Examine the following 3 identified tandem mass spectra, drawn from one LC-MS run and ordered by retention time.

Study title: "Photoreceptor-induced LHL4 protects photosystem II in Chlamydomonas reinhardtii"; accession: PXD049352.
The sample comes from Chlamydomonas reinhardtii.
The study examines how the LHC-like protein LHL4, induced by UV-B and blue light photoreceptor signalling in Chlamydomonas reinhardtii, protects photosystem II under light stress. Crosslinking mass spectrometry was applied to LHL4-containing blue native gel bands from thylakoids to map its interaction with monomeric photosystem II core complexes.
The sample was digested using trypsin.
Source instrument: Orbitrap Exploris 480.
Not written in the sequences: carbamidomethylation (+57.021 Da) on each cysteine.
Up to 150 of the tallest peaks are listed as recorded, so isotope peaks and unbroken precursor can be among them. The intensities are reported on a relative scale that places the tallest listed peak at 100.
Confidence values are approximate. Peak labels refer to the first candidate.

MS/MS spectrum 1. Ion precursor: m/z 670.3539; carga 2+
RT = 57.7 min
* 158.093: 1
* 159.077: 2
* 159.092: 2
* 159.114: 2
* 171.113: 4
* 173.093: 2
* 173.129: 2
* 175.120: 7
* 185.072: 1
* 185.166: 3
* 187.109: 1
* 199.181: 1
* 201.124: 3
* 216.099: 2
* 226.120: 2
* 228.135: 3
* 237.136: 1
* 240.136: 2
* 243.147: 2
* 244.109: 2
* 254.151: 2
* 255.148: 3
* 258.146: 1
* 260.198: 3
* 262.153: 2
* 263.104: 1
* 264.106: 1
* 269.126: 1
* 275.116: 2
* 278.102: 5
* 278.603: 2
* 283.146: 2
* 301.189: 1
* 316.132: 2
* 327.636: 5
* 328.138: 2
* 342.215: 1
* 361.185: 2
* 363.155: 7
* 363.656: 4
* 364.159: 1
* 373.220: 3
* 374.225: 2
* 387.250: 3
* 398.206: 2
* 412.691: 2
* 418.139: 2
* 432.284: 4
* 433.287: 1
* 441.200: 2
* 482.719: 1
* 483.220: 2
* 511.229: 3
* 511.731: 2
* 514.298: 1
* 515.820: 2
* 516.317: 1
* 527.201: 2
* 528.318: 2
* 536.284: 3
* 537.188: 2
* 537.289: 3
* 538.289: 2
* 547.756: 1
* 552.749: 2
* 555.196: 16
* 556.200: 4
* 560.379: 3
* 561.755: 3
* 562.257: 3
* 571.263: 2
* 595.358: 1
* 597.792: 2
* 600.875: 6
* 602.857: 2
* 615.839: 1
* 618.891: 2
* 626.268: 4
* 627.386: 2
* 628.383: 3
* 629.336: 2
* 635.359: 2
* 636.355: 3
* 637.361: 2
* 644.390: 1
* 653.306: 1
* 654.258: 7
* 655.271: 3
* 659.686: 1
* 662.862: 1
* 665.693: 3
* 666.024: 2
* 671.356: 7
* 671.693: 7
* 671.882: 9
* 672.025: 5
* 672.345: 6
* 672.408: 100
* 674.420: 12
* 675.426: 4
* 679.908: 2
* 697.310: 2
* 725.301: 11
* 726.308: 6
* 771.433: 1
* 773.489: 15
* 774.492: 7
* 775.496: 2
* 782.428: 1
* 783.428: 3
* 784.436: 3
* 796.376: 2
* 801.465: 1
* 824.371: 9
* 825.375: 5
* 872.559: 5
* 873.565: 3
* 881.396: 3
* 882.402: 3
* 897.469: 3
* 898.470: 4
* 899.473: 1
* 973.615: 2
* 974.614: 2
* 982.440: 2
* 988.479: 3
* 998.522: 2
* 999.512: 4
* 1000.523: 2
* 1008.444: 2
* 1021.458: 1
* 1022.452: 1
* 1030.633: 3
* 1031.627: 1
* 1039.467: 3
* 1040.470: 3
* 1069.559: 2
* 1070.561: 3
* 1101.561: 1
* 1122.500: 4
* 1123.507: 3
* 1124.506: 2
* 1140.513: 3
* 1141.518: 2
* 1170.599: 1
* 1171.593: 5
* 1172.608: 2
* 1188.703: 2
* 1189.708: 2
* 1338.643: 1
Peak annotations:
y1 +R 175.120
y3 +PT 373.220
y4 +Y 536.284
y5 +V 635.359
y6 +F 782.428
b2 +AV 171.113
y1-NH3 158.093
b3-H2O 254.151
Candidates:
  AVTATNFVYPTR [very likely]
Modifications: none
Formula: C61H94N16O18
Precursor error: +0.0 ppm
Bond coverage: 6 of 11
Taxon: Chlamydomonas reinhardtii
Residues the ladder does not order: A1-V2, T3-N6, P10-T11

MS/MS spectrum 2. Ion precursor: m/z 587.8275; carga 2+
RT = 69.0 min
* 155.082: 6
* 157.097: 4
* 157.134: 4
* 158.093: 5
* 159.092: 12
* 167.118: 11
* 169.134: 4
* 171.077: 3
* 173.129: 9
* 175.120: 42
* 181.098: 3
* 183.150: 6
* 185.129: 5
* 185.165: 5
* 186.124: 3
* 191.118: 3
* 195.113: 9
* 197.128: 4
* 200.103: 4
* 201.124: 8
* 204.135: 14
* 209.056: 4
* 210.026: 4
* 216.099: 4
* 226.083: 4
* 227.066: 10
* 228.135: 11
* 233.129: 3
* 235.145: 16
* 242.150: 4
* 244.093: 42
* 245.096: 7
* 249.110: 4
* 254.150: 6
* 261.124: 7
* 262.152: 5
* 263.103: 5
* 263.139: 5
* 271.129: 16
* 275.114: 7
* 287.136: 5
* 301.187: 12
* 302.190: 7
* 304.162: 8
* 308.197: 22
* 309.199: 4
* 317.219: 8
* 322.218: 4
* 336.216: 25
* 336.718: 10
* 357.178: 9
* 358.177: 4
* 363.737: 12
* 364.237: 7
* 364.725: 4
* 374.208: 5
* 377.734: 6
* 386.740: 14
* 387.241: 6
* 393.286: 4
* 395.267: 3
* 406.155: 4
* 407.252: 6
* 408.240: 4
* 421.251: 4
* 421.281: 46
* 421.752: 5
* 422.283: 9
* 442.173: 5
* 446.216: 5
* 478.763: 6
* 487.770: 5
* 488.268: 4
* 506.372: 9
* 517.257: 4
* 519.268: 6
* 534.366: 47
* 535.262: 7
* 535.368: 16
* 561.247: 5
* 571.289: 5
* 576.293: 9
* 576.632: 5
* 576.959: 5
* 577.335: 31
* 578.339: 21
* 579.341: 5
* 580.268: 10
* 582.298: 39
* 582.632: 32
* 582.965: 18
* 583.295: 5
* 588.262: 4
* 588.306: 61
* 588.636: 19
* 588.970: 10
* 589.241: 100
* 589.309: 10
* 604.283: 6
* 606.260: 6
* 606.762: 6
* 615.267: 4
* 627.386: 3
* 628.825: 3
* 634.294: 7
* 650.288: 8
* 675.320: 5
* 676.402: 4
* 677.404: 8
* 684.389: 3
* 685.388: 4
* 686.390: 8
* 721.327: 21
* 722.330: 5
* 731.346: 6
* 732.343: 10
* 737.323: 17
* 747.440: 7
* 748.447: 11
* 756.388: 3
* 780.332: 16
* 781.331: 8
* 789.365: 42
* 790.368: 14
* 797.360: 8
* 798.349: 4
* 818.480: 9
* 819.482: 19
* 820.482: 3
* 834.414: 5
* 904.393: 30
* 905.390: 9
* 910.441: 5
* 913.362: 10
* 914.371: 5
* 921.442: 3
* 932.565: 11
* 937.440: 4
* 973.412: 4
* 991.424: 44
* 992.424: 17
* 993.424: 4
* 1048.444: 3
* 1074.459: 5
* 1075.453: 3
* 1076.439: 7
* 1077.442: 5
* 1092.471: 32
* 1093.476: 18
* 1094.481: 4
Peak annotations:
y2 +GK 204.135
y3 +L 317.219
y5 +PY 577.335
y6 +V 676.402
y7 +A 747.440
y8 +A 818.480
b2 +DQ 244.093
b3 +L 357.178
y2-H2O 186.124
b2-H2O 226.083
b2-NH3 227.066
a2 216.099
b2 isotope 245.096
b3 isotope 358.177
y5 isotope 578.339
y5 2nd isotope 579.341
Candidates:
  DQLAAVPYLGK [very likely]
Modifications: none
Formula: C54H87N13O16
Precursor error: +0.9 ppm
Bond coverage: 7 of 10
Residues the ladder does not order: D1-Q2, P7-Y8, G10-K11

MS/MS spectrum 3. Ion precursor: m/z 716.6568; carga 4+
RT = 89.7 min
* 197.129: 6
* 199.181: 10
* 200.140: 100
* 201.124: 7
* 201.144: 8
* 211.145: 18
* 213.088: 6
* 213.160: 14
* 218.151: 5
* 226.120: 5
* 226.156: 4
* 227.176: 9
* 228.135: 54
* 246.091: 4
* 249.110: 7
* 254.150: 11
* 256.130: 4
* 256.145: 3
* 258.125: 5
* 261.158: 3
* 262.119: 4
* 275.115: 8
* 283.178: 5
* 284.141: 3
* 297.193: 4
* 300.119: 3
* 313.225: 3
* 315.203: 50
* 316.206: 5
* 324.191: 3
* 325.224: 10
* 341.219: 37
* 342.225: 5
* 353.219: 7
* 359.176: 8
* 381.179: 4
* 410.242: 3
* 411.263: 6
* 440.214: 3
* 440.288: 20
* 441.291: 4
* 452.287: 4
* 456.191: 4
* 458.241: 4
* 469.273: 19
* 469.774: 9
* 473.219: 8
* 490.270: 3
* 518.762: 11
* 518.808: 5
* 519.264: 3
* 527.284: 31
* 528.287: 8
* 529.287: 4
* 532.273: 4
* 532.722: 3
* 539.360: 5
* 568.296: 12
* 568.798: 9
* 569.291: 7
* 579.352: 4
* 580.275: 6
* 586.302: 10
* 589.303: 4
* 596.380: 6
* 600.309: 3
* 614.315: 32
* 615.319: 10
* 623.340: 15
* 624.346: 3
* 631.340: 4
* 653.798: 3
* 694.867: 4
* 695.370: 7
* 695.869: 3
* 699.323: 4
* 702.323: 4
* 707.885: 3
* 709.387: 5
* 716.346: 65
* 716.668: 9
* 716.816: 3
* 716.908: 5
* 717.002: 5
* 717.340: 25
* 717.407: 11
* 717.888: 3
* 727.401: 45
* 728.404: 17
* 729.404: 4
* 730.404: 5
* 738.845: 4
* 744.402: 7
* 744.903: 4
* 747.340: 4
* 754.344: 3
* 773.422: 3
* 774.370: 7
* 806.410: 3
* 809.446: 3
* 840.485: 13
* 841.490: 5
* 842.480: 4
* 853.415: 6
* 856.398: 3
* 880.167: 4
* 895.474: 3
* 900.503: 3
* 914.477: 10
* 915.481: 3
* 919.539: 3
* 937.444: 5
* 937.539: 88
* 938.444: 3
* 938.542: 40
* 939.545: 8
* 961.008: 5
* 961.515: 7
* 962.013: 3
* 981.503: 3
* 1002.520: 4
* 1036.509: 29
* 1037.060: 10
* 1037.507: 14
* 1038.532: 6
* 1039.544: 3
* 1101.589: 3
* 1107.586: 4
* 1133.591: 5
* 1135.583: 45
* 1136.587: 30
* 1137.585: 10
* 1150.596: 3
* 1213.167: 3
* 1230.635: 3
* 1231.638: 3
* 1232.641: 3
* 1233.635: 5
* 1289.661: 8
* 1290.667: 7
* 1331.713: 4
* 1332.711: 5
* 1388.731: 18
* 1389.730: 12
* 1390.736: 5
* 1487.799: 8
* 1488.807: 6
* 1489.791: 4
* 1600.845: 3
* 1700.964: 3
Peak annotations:
y2 +AK 218.151
y3 +P 315.203
y5 +PD 527.284
y6 +S 614.315
y7 +L 727.401
y8 +I 840.485
y9 +P 937.539
y9++ 469.273
y10++ +V 518.808
y16++ 895.474
b2 +NI 228.135
b3 +L 341.219
b4 +V 440.288
b5 +V 539.360
b6 +G 596.380
y2-NH3 201.124
y3-H2O 297.193
y7-H2O 709.387
b3-NH3 324.191
b6-NH3 579.352
a2 200.140
a3 313.225
internal PV 197.129
internal IL-CO 199.181
internal PI 211.145
internal PD 213.088
internal LV 213.160
internal IL 227.176
internal VGP 254.150
internal PGK 283.178
internal SPD 300.119
internal VVGP 353.219
internal PDPA 381.179
internal PILS 411.263
internal PILSPD 623.340
a2 isotope 201.144
y3 isotope 316.206
b3 isotope 342.225
b4 isotope 441.291
y9++ isotope 469.774
y5 isotope 528.287
y5 2nd isotope 529.287
y6 isotope 615.319
internal PILSPD isotope 624.346
y7 isotope 728.404
y7 2nd isotope 729.404
y8 isotope 841.490
y9 isotope 938.542
y9 2nd isotope 939.545
Candidates:
  NILVVGPVPGKKYSEM[Oxidation]VVPILSPDPAK [near certain]
Modifications: oxidation on M16
Formula: C132H219N31O37S
Precursor error: +1.8 ppm
Bond coverage: 14 of 26
Taxon: Chlamydomonas reinhardtii
Residues the ladder does not order: N1-I2, P7-K11, K12-V17, P23-D24, A26-K27